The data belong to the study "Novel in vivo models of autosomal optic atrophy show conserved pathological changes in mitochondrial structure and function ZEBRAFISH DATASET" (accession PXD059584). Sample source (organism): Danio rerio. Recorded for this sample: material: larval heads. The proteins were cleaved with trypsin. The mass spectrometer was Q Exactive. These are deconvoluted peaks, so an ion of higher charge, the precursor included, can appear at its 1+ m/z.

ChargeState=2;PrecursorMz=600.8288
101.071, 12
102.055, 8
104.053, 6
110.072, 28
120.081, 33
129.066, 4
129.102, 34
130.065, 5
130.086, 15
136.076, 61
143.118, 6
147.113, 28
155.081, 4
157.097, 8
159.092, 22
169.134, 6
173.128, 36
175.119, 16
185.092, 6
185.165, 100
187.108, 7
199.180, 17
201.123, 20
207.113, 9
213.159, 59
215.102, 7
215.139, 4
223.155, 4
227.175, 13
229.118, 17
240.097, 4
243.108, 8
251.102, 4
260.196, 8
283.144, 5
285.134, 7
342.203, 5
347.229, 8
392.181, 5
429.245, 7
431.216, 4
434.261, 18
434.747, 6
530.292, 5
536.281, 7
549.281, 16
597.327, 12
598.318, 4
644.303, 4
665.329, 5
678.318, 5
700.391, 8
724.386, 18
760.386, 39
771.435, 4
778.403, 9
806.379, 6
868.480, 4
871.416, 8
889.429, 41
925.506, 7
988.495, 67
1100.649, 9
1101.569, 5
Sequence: VLVEYYSSLK (high)
Modifications: none
Chemical formula: C57H89N11O17
Monoisotopic mass: 1199.6438 Da
Backbone bonds with an ion: 8 of 9
Organism: Danio rerio
Measured neutral mass: 1199.643 Da
Explained peaks: 147.113 (y1), 260.196 (y2), 347.229 (y3), 434.261 (y4), 597.327 (y5), 760.386 (y6), 889.429 (y7), 988.495 (y8), 213.159 (b2), 129.102 (y1-H2O), 130.086 (y1-NH3), 871.416 (y7-H2O), 185.165 (a2), 173.128 (int SL-CO), 201.123 (int SL), 229.118 (int VE), 251.102 (int YS), 342.203 (int LVE), 392.181 (int VEY), 102.055 (imm E), 136.076 (imm Y)